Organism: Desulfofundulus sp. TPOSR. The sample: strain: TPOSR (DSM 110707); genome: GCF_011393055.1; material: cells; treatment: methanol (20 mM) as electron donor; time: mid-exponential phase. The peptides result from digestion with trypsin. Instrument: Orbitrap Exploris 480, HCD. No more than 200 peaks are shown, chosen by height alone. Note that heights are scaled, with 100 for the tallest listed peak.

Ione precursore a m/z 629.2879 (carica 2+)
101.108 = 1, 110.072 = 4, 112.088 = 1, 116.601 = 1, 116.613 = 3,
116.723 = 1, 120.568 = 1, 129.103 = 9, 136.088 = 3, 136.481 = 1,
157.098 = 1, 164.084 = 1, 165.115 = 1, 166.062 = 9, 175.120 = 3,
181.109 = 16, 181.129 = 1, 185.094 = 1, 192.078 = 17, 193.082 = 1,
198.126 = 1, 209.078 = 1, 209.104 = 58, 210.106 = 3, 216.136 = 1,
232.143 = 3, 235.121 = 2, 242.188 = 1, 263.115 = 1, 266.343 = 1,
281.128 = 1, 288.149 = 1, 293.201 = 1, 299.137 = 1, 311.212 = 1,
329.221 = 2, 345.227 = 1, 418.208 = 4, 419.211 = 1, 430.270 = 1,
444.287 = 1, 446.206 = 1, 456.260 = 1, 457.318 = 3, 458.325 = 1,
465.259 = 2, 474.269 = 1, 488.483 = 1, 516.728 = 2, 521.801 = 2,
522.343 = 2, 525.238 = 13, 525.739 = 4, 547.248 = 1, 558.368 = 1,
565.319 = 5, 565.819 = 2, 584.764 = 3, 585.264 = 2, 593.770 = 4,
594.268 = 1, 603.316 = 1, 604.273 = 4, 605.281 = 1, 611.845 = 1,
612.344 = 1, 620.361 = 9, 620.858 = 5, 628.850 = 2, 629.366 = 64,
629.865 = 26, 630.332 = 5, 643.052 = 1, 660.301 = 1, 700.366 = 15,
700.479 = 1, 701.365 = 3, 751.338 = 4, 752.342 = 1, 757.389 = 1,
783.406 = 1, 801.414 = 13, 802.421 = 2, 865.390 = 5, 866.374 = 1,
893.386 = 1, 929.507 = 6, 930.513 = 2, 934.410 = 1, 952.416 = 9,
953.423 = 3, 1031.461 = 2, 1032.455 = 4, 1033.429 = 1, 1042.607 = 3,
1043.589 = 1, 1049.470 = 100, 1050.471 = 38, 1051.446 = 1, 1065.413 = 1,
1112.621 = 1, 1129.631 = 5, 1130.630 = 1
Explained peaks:
175.120  y1 +R
232.143  y2 +G
418.208  y4 +GE
547.248  y5 +E
604.273  y6 +G
751.338  y7 +F
865.390  y8 +N
952.416  y9 +S
1049.470  y10 +P
525.238  y10 2+
593.770  y11 2+ +H
209.104  b2 +AH
934.410  y9-H2O
1031.461  y10-H2O
1032.455  y10-NH3
516.728  y10-NH3 2+
584.764  y11-H2O 2+
288.149  b3-H2O
181.109  a2
157.098  int(PS-CO)
185.094  int(PS)
235.121  int(HP)
281.128  int(PSN-H2O)
299.137  int(PSN)
446.206  int(PSNF)
110.072  Imm-H
112.088  Imm-R-NH3
210.106  b2 isotope
419.211  y4 isotope
525.739  y10 2+ isotope
585.264  y11-H2O 2+ isotope
594.268  y11 2+ isotope
605.281  y6 isotope
752.342  y7 isotope
953.423  y9 isotope
1050.471  y10 isotope
Likeliest peptide: AHPSNFGEGEGR - 99%
Molecular formula: C52H76N18O19; Share of listed intensity explained: 54%; Bond coverage: 10 of 11; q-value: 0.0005; Observed mass: 1256.561 Da; Order not fixed by the main ion series: G9-E10